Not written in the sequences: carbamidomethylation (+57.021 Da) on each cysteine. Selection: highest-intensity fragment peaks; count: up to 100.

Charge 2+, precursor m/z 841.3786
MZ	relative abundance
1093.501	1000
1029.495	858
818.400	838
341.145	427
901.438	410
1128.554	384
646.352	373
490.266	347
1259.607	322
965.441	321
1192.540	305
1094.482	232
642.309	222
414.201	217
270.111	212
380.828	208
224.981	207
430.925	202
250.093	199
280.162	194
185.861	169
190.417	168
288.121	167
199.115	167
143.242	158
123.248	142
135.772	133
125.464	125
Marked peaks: 1093.501 is y10, 1029.495 is y10-CH4SO, 818.400 is y8, 341.145 is b4-H2O, 901.438 is y9-CH4SO, 646.352 is y6, 490.266 is y4, 1259.607 is y12-CH4SO, 965.441 is y9, 270.111 is b3-H2O, 288.121 is b3
Candidate peptides:
1. EGTAMVQM(ox)GDGVSVER (90%)
Modifications: oxidation on M8
Molecular formula: C66H112N20O27S2
Monoisotopic mass: 1680.7447 Da
Explained intensity: 61%
Backbone bonds with an ion: 6 of 15
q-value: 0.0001
Source protein: Heterogeneous nuclear ribonucleoprotein L isoform X1 (LOC113505570, A0A7E5WV38)
Organism: Trichoplusia ni
Neutral mass: 1680.743 Da

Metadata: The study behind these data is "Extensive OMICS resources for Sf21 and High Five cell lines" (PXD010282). Species listed for the study: Spodoptera frugiperda and Trichoplusia ni. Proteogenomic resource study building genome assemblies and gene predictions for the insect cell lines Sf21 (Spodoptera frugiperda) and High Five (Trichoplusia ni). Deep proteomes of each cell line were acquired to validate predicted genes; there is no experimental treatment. The sample: strain: High Five; material: cells; extract: tryptic peptides, high pH reversed-phase prefractionated; method: MaxQuant Andromeda peak list, HCD FTMS. The enzyme used for digestion was trypsin. Processing: isotope clusters collapsed and converted to charge 1; other peaks left as measured.